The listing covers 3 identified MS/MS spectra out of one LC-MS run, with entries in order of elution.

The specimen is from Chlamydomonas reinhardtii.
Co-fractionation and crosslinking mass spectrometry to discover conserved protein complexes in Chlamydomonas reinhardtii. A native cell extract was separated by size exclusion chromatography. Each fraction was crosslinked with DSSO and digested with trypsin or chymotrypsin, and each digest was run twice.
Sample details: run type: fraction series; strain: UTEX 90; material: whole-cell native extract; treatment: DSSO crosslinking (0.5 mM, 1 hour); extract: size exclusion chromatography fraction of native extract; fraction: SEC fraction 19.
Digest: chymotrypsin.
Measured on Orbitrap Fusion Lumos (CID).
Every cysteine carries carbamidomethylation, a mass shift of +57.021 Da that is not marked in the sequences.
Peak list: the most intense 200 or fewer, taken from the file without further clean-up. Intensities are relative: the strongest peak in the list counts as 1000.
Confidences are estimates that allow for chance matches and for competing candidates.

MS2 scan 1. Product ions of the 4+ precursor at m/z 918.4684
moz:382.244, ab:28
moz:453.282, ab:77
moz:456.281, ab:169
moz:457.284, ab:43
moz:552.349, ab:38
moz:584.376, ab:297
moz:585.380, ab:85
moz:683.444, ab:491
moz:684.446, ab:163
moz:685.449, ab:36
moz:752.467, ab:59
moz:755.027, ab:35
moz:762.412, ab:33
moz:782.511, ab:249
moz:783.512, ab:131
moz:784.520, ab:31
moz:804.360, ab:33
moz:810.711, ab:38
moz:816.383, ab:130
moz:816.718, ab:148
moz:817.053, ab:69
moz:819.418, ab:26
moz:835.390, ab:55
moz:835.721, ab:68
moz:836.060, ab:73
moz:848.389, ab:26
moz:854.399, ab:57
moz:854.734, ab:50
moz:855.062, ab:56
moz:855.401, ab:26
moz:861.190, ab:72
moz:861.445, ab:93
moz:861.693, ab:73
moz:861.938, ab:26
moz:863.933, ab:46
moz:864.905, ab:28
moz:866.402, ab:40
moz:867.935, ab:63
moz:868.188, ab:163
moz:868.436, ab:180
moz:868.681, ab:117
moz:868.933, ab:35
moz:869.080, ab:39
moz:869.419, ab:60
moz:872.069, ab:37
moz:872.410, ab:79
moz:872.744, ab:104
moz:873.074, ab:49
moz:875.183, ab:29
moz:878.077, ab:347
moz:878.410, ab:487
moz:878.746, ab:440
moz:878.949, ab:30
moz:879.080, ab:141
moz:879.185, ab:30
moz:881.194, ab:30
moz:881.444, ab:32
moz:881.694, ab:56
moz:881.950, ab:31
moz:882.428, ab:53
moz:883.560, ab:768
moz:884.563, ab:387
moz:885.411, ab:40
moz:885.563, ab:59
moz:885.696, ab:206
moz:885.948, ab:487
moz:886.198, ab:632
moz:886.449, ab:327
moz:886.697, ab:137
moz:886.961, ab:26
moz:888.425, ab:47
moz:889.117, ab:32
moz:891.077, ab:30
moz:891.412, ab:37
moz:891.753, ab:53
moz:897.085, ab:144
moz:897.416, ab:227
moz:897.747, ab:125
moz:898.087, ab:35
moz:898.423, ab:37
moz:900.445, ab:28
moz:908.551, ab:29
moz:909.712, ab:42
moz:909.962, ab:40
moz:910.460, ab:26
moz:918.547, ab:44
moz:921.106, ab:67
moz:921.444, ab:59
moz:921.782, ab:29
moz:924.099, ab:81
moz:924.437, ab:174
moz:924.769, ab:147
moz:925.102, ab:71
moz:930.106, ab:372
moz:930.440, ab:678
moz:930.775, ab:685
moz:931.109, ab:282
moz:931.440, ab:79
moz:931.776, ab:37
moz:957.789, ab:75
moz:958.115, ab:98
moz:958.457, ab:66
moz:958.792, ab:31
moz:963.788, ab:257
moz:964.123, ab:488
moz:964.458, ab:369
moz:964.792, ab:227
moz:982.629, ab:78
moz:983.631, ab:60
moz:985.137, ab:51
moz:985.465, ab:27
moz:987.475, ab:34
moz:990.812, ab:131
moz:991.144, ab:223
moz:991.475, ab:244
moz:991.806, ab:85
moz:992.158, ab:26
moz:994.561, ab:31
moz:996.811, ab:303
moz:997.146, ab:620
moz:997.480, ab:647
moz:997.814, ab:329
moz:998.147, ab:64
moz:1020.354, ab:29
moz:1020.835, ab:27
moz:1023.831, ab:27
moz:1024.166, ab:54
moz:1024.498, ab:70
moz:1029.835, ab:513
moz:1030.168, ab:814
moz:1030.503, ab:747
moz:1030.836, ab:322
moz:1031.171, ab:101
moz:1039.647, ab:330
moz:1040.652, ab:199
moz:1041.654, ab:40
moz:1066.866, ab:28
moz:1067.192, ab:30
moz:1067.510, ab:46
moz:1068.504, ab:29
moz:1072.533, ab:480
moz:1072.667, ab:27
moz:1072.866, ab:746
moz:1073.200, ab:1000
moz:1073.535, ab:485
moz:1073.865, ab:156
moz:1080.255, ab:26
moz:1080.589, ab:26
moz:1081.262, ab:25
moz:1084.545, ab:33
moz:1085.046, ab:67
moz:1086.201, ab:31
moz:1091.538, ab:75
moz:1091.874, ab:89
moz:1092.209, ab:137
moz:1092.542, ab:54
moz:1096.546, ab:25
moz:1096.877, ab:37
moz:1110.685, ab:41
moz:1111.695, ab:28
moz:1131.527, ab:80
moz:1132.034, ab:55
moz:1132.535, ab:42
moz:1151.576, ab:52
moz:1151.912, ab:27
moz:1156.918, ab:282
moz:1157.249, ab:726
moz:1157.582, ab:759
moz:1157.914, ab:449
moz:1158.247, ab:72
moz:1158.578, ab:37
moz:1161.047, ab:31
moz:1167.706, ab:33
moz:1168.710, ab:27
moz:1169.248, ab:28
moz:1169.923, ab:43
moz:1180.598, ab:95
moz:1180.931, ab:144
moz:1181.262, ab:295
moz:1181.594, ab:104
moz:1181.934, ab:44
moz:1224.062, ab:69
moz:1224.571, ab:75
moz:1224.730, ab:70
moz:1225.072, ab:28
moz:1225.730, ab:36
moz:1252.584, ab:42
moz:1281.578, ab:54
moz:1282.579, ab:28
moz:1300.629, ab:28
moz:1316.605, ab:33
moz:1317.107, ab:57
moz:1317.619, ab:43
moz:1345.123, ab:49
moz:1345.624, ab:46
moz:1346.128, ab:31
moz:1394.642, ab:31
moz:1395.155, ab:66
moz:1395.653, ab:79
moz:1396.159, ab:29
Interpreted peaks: int(VKGP) at 382.244 | y5 at 456.281 | y5 13C at 457.284 | y6 at 584.376 | y6 13C at 585.380 | y7 at 683.444 | y7 13C at 684.446 | y7 13C2 at 685.449 | y8 at 782.511 | y8 13C at 783.512 | y8 13C2 at 784.520 | b24³⁺ at 816.383 | b24³⁺ 13C at 816.718 | b24³⁺ 13C2 at 817.053 | b25³⁺ at 835.390 | b25³⁺ 13C at 835.721 | b25³⁺ 13C2 at 836.060 | b26³⁺ at 854.399 | b26³⁺ 13C at 854.734 | b26³⁺ 13C2 at 855.062 | b26³⁺ 13C3 at 855.401 | b27³⁺ at 878.077 | b27³⁺ 13C at 878.410 | b27³⁺ 13C2 at 878.746 | b27³⁺ 13C3 at 879.080 | y9 at 883.560 | y9 13C at 884.563 | y9 13C2 at 885.563 | b28³⁺ at 897.085 | b28³⁺ 13C at 897.416 | b28³⁺ 13C2 at 897.747 | b28³⁺ 13C3 at 898.087 | b29³⁺ at 930.106 | b29³⁺ 13C at 930.440 | b29³⁺ 13C2 at 930.775 | b29³⁺ 13C3 at 931.109 | b30³⁺ at 963.788 | b30³⁺ 13C at 964.123 | b30³⁺ 13C2 at 964.458 | b30³⁺ 13C3 at 964.792 | y10 at 982.629 | y10 13C at 983.631 | b31³⁺ at 996.811 | b31³⁺ 13C at 997.146 | b31³⁺ 13C2 at 997.480 | b31³⁺ 13C3 at 997.814 | b10 at 1020.354 | b32³⁺ at 1029.835 | b32³⁺ 13C at 1030.168 | b32³⁺ 13C2 at 1030.503 | b32³⁺ 13C3 at 1030.836 | y11 at 1039.647 | y11 13C at 1040.652 | y11 13C2 at 1041.654 | b21²⁺ at 1067.510 | b33³⁺ at 1072.533 | b33³⁺ 13C at 1072.866 | b33³⁺ 13C2 at 1073.200 | b33³⁺ 13C3 at 1073.535 | y34³⁺ at 1080.255 | y34³⁺ 13C at 1080.589 | b34³⁺ at 1091.538 | b34³⁺ 13C at 1091.874 | b34³⁺ 13C2 at 1092.209 | b34³⁺ 13C3 at 1092.542 | y12 at 1110.685 | y12 13C at 1111.695 | b22²⁺ at 1131.527 | b22²⁺ 13C at 1132.034 | b22²⁺ 13C2 at 1132.535 | b36³⁺ at 1156.918 | b36³⁺ 13C at 1157.249 | b36³⁺ 13C2 at 1157.582 | b36³⁺ 13C3 at 1157.914 | y13 at 1167.706 | y13 13C at 1168.710 | b37³⁺ at 1180.598 | b37³⁺ 13C at 1180.931 | b37³⁺ 13C2 at 1181.262 | b37³⁺ 13C3 at 1181.594 | b24²⁺ at 1224.062 | b24²⁺ 13C at 1224.571 | y14 at 1224.730 | b24²⁺ 13C2 at 1225.072 | y14 13C at 1225.730 | b25²⁺ at 1252.584 | b27²⁺ at 1316.605 | b27²⁺ 13C at 1317.107 | b27²⁺ 13C2 at 1317.619 | b28²⁺ at 1345.123 | b28²⁺ 13C at 1345.624 | b28²⁺ 13C2 at 1346.128
Interpretation: DDSDGSDGRDVSRKAALTTSVQGQGGAGVTVVKGPVAL
Confidence: 90%
Monoisotopic mass: 3669.8558 Da
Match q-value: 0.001
Observed mass: 3669.844 Da

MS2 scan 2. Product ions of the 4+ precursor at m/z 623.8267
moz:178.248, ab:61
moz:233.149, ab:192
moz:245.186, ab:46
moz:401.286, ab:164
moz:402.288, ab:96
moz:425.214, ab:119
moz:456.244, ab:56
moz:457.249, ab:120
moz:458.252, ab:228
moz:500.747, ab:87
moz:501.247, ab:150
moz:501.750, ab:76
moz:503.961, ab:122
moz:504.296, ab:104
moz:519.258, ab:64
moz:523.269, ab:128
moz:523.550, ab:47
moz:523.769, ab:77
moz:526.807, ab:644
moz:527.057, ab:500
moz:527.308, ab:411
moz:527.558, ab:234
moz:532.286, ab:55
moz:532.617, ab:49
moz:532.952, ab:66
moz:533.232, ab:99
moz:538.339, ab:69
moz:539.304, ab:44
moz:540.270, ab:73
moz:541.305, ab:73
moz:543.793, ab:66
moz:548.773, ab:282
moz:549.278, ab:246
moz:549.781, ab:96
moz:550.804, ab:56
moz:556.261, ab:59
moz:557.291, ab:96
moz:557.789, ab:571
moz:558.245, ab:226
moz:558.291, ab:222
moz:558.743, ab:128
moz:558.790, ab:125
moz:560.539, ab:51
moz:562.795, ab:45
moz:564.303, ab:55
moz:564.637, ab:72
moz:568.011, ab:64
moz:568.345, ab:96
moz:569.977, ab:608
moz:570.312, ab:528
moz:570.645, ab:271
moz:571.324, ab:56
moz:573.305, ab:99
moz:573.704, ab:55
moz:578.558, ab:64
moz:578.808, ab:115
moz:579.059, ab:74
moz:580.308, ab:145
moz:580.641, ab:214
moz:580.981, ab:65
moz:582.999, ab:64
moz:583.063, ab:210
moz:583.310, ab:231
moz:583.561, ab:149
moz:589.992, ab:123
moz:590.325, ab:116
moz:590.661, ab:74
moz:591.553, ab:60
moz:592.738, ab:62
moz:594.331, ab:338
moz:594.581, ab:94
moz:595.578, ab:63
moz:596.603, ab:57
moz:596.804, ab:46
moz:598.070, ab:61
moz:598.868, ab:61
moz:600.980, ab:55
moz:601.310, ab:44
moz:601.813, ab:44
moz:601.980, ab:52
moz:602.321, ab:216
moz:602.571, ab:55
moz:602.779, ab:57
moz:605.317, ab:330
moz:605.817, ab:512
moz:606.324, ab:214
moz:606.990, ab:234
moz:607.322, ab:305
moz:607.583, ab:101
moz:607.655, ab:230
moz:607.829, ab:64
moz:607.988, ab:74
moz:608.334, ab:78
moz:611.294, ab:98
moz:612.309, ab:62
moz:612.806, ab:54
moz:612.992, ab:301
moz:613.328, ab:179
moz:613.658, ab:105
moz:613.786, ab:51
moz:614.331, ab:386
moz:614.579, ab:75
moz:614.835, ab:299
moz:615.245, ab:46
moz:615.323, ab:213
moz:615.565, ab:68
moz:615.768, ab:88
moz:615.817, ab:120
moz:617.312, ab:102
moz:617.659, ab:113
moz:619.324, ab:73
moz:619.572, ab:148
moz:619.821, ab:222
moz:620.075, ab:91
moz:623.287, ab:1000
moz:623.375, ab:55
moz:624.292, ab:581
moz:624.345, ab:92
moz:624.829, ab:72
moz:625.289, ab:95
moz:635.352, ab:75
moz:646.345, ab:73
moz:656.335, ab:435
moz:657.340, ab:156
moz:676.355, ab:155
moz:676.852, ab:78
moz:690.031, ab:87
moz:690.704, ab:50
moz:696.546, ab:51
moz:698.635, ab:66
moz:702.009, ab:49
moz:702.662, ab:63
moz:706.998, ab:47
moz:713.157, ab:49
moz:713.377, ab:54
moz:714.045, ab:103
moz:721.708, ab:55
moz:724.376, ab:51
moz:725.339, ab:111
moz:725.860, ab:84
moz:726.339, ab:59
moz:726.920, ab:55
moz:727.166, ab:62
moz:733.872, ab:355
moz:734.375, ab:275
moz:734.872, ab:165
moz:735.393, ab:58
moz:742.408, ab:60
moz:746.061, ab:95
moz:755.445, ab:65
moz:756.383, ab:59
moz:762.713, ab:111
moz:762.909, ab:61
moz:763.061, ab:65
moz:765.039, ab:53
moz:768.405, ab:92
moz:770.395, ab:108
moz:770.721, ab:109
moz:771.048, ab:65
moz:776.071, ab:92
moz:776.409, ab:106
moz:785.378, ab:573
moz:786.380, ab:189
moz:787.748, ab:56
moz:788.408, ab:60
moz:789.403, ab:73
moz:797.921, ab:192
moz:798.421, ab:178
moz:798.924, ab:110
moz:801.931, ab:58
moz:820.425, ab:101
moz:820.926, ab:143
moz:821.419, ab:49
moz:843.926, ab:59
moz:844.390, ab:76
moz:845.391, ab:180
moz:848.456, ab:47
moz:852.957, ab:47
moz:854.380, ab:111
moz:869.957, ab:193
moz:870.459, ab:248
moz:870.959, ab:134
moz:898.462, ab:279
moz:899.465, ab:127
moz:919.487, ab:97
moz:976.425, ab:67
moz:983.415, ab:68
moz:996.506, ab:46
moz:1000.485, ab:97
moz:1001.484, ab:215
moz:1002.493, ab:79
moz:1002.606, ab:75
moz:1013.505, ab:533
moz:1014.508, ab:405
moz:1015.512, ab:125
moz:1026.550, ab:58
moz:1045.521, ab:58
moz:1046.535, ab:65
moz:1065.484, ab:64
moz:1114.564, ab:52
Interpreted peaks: y3 at 425.214 | b13³⁺ at 503.961 | b13³⁺ 13C at 504.296 | y12³⁺ at 532.286 | y12³⁺ 13C at 532.617 | y12³⁺ 13C2 at 532.952 | b5 at 541.305 | y8²⁺ at 556.261 | y13³⁺ at 569.977 | y13³⁺ 13C at 570.312 | y13³⁺ 13C2 at 570.645 | b15³⁺ at 589.992 | b15³⁺ 13C at 590.325 | b15³⁺ 13C2 at 590.661 | y4 at 611.294 | y14³⁺ at 612.992 | y14³⁺ 13C at 613.328 | y14³⁺ 13C2 at 613.658 | parent-H2O⁴⁺ at 619.324 | parent-NH3⁴⁺ at 619.572 | parent-NH3⁴⁺ 13C at 619.821 | parent-NH3⁴⁺ 13C2 at 620.075 | b6 at 656.335 | b6 13C at 657.340 | b17³⁺ at 690.031 | y5 at 725.339 | y5 13C at 726.339 | y11²⁺ at 733.872 | y11²⁺ 13C at 734.375 | y11²⁺ 13C2 at 734.872 | b13²⁺ at 755.445 | b7 at 785.378 | b7 13C at 786.380 | y12-NH3²⁺ at 789.403 | y12²⁺ at 797.921 | y12²⁺ 13C at 798.421 | y12²⁺ 13C2 at 798.924 | y6 at 854.380 | b8 at 898.462 | b8 13C at 899.465 | y7 at 983.415 | b9 at 1026.550
Interpretation: AREIADEIKNKLKEENWSRY
Confidence: 99%
Monoisotopic mass: 2491.2819 Da
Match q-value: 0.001
Observed mass: 2491.278 Da

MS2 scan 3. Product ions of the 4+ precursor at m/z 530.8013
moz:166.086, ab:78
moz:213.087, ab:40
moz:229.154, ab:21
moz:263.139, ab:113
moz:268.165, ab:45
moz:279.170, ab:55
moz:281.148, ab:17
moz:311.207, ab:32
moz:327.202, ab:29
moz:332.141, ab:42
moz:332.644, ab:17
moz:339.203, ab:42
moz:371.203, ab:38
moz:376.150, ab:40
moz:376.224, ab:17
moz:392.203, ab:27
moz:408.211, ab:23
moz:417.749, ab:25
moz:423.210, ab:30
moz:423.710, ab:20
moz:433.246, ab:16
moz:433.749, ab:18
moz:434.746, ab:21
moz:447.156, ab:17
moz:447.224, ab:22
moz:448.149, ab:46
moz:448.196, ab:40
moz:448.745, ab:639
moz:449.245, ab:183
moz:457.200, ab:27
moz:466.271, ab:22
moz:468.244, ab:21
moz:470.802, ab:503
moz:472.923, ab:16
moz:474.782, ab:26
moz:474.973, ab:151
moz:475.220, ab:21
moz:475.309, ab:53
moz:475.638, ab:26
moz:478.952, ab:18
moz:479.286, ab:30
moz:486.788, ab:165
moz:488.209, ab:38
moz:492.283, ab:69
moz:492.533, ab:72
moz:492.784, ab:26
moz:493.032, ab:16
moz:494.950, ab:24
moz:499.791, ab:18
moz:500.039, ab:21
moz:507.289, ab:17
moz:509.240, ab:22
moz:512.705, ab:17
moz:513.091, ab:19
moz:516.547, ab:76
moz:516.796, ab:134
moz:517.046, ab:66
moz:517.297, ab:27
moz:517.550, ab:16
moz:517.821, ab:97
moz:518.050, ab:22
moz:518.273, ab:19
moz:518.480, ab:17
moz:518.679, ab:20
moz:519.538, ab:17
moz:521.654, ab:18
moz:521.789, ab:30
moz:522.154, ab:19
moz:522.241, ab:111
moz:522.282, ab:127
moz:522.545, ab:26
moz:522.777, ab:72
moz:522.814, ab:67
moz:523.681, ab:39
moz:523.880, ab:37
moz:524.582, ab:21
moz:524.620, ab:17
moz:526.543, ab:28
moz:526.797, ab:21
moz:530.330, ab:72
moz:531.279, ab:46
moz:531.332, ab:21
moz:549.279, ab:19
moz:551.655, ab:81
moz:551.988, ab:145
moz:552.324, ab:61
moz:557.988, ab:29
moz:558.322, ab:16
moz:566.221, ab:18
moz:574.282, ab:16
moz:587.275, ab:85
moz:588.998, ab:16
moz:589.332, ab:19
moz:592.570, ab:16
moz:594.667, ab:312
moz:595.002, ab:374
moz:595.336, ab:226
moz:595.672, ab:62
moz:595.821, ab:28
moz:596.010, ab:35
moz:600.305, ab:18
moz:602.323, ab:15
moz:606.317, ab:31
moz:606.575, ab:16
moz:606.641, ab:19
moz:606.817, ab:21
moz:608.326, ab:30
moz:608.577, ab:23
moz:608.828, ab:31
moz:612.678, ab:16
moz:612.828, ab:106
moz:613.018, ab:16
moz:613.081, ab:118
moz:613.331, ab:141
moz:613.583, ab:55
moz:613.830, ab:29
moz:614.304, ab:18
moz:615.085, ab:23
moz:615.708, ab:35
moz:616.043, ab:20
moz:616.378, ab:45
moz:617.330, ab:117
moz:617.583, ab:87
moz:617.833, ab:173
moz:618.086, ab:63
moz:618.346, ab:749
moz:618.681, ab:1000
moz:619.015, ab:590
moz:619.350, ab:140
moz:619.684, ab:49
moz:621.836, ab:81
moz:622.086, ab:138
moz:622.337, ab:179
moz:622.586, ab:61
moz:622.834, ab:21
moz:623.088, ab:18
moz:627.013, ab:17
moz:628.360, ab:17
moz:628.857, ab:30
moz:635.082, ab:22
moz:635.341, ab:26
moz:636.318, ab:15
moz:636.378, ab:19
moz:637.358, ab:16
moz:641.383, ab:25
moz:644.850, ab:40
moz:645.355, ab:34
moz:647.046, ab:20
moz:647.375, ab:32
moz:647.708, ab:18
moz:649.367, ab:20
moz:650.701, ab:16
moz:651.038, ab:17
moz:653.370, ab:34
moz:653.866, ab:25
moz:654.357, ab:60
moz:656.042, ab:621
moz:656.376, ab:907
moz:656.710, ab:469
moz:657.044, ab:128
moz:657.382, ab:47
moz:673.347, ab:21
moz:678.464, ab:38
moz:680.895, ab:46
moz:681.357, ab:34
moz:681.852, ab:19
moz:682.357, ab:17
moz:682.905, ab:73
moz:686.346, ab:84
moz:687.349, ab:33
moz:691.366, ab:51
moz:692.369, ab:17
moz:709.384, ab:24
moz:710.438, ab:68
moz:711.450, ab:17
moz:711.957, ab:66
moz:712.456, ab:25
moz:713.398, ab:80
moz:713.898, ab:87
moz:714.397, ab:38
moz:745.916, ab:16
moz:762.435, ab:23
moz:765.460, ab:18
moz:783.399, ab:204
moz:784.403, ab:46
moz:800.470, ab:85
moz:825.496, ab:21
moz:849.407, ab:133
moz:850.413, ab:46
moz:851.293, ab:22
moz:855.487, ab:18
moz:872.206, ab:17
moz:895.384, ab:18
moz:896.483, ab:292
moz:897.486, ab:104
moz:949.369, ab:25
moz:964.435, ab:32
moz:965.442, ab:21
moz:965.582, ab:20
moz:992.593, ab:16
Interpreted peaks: y2-H2O at 263.139 | b3 at 268.165 | y2 at 281.148 | a4 at 311.207 | b4 at 339.203 | y10³⁺ at 376.224 | b9²⁺ at 433.246 | y4 at 466.271 | b5 at 468.244 | b14³⁺ at 478.952 | b14³⁺ 13C at 479.286 | y18⁴⁺ at 492.283 | y18⁴⁺ 13C at 492.533 | y18⁴⁺ 13C2 at 492.784 | y18⁴⁺ 13C3 at 493.032 | y13³⁺ at 494.950 | y9²⁺ at 507.289 | y19⁴⁺ at 516.547 | y19⁴⁺ 13C at 516.796 | y19⁴⁺ 13C2 at 517.046 | y19⁴⁺ 13C3 at 517.297 | parent-NH3⁴⁺ at 526.543 | parent-NH3⁴⁺ 13C at 526.797 | y15³⁺ at 551.655 | y15³⁺ 13C at 551.988 | y15³⁺ 13C2 at 552.324 | y16³⁺ at 594.667 | y16³⁺ 13C at 595.002 | y16³⁺ 13C2 at 595.336 | y16³⁺ 13C3 at 595.672 | y17³⁺ at 618.346 | y17³⁺ 13C at 618.681 | y17³⁺ 13C2 at 619.015 | y17³⁺ 13C3 at 619.350 | y11²⁺ at 628.360 | b19³⁺ at 647.046 | b19³⁺ 13C at 647.375 | b19³⁺ 13C2 at 647.708 | y18³⁺ at 656.042 | y18³⁺ 13C at 656.376 | y18³⁺ 13C2 at 656.710 | y18³⁺ 13C3 at 657.044 | y6 at 686.346 | y6 13C at 687.349 | b8-H2O at 691.366 | b8-H2O 13C at 692.369 | b8 at 709.384
Interpretation: GPLAEAVARELAKKGYGKVY
Confidence: 90%
Monoisotopic mass: 2119.1790 Da
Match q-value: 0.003
Observed mass: 2119.176 Da